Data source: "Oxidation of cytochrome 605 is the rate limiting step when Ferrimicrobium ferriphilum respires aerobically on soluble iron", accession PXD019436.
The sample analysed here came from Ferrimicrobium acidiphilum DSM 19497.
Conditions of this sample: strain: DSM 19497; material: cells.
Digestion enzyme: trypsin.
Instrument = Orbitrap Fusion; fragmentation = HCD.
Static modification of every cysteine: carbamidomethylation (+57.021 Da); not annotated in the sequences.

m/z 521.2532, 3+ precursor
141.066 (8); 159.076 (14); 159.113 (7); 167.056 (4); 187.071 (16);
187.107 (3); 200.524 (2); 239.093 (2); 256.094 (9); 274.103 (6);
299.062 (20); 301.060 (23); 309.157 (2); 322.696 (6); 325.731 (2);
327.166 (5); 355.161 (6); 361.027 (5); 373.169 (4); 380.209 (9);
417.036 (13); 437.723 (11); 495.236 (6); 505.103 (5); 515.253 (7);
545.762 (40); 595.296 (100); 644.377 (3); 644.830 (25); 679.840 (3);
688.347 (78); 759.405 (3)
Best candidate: GESVVTDDDAQ[+0.9840]LRR
Match probability: 95%
Alternative assignments: -
PTMs: deamidation on Q11
Molecular formula: C62H104N20O27
Precursor error: -0.1 ppm
Bonds covered: 8 of 13
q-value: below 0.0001
Organism: Ferrimicrobium acidiphilum
Fragment annotation: 159.076 is a(2) | 159.113 is int. SV-CO | 187.071 is b(2) | 187.107 is int. SV | 256.094 is b(3)-H2O | 274.103 is b(3) | 322.696 is y(5)++ | 355.161 is b(4)-H2O | 373.169 is b(4) | 380.209 is y(6)++ | 437.723 is y(7)++ | 495.236 is y(8)++ | 515.253 is p-H2O+++ | 545.762 is y(9)++ | 595.296 is y(10)++ | 644.377 is y(5) | 644.830 is y(11)++ | 679.840 is y(12)-NH3++ | 688.347 is y(12)++ | 759.405 is y(6)